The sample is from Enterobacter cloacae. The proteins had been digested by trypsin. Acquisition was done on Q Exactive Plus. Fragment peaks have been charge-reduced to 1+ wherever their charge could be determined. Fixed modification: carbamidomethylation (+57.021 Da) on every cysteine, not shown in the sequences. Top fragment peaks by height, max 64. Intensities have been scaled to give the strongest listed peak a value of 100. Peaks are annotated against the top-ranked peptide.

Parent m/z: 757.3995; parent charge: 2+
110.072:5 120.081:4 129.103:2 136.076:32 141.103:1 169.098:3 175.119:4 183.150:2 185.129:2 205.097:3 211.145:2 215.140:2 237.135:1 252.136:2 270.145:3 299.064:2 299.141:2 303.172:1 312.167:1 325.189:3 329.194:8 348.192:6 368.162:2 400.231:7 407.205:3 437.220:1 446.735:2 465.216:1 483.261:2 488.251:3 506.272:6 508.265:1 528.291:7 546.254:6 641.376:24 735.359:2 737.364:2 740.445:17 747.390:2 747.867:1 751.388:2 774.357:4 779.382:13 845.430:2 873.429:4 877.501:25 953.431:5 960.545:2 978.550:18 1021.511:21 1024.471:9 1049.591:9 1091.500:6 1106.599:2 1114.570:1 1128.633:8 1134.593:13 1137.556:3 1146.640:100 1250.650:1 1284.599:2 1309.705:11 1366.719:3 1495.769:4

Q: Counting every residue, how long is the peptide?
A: 14 residues long.

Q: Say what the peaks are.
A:
y1+	175.119
y3+	329.194
y4+	400.231
y5+	528.291
y6+	641.376
y7+	740.445
y8+	877.501
y9+	978.550
y10+	1049.591
y11+	1146.640
y12+	1309.705
y13+	1366.719
b2+	205.097
b3+	368.162
b4+	465.216
b7+	774.357
b8+	873.429
b8++	437.220
b10+	1114.570
y3-NH3+	312.167
y9-H2O+	960.545
y11-H2O+	1128.633
a8+	845.430
internal-PA-CO	141.103
internal-PA	169.098
internal-HV	237.135
internal-PAT-H2O	252.136
internal-PAT	270.145
internal-PATH	407.205
internal-PATHV	506.272
imm(H)	110.072
imm(F)	120.081
imm(Y)	136.076

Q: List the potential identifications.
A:
- FGYPATHVIQAPGR, 0.99

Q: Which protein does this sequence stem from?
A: Galactokinase (galK, A0AAW6NX76), residues 15 to 28.

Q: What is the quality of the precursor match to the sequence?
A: The deviation from the calculated m/z of 757.3991 is +0.5 ppm.

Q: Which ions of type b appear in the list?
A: b2, b3, b4, b7, b8 and b10.